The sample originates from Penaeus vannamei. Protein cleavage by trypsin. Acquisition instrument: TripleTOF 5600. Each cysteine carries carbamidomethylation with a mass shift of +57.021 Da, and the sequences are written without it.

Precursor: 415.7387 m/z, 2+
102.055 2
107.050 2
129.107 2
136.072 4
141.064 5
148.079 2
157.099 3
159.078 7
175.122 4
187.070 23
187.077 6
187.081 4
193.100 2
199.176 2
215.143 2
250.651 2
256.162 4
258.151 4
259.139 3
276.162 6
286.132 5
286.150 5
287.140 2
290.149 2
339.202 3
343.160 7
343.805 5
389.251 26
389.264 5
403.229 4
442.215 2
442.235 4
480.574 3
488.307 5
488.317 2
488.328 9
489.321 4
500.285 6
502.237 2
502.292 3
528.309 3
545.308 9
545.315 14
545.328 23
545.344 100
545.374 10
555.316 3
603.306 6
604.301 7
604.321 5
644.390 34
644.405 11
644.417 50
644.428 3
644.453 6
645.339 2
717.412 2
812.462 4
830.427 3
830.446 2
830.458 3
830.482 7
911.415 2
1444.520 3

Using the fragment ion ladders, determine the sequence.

Charge 2+ and m/z 415.7387 put the neutral mass of the precursor at 829.463 Da.

The y series is read from the C-terminus and starts from water plus a proton (19.018):
y1 175.122: +156.104 = R
y2 276.162: +101.040 = T
y3 389.251: +113.089 = L/I
y4 488.317: +99.066 = V
y5 545.344: +57.027 = G
y6 644.405: +99.061 = V
Gap from the last y ion to MH+: 186.07 = a mass that would fit W, or A + D, or E + G

b ions read from the N-terminal end; the starting point is a proton (1.007):
b? 187.070: +186.063 = a mass that would fit W, or A + D, or E + G
b? 343.160: +156.090 = a mass that would fit R, or G + V
b? 442.235: +99.075 = V
b? 555.316: +113.081 = L/I
The last b ion falls 257.14 short of MH+ minus water, which corresponds to a mass that would fit E + K, or R + T

That gives <186.063>VGVLTR; these steps do not settle the rest. Mass does not tell L from I, so L stands for either.

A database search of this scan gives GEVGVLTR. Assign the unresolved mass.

186.063 Da is GE, whose residues add up to 186.064.
Whole peptide: calculated 829.466 Da, measured 829.463.

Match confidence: confident
Marked peaks: E immonium 102.055 | a2 159.078 | y1 175.122 | b2 187.070 | y2-17 259.139 | y2 276.162 | b4 343.160 | y3 389.251 | b5 442.235 | y4 488.317 | y5-17 528.309 | y5 545.344 | b6 555.316 | y6 644.405